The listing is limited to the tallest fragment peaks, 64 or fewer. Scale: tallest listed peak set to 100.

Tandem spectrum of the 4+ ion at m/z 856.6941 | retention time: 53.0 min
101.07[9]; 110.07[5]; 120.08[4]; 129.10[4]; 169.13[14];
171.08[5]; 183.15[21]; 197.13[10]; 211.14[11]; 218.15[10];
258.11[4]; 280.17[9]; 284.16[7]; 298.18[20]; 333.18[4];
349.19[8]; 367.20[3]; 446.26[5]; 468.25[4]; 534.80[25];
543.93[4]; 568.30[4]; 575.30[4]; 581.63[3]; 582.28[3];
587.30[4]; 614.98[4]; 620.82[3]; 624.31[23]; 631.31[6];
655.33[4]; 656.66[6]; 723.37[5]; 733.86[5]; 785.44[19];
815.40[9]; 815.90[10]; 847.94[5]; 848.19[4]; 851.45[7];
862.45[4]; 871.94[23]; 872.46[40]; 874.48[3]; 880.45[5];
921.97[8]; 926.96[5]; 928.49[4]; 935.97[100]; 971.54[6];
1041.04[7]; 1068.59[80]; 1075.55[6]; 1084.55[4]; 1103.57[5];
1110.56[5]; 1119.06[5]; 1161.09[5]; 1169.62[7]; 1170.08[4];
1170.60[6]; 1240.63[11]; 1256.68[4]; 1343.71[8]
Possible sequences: {"[Acetyl]-MLSAHTGHLLHPEYLQPLSSTPVSPIELDAK": "99%"}
Monoisotopic mass: 3422.7544 Da; Intensity explained: 80%; Bonds covered: 17 of 30; From protein: Zinc finger protein 703 (ZNF703, Q9H7S9); Location: 55-85; Residues the ladder does not order: M1-H5, T6-L10, P12-E13, S20-T21, V23-S24, P25-I26, A30-K31
Peak identities: 101.07 imm. Q, 110.07 imm. H, 129.10 y1-H2O+, 169.13 int PV-CO, 183.15 int PL-CO, 197.13 int PV, 211.14 int PL, 218.15 y2+, 280.17 int PLS-H2O, 284.16 int PVS, 298.18 int PLS, 333.18 y3+, 446.26 y4+, 534.80 y10++, 543.93 b14+++, 568.30 int PIELD, 575.30 y5+, 581.63 b15+++, 582.28 b5+, 620.82 b11++, 624.31 b16+++, 631.31 int PEYLQ, 656.66 b17+++, 723.37 b19+++, 733.86 b13++, 785.44 y7+, 815.40 b14++, 815.90 b14++ isotope, 871.94 b15++, 880.45 b24+++, 926.96 b16-H2O++, 935.97 b16++, 971.54 y9+, 1041.04 b18++, 1068.59 y10+, 1075.55 b19-H2O++, 1084.55 b19++, 1103.57 b10+, 1119.06 b20-H2O++, 1170.08 b21-NH3++, 1240.63 b11+, 1256.68 y12+, 1343.71 y13+

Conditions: The analysed material came from Homo sapiens. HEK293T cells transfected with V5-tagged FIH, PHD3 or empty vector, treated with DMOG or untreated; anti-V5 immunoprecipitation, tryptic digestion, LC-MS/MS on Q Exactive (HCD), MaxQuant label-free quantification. Sample conditions: strain: HEK293T; medium: DMEM with 10% fetal calf serum and 2 mM glutamine; method: Q Exactive, HCD, label-free. Protein cleavage by trypsin. MS/MS fragmentation: HCD.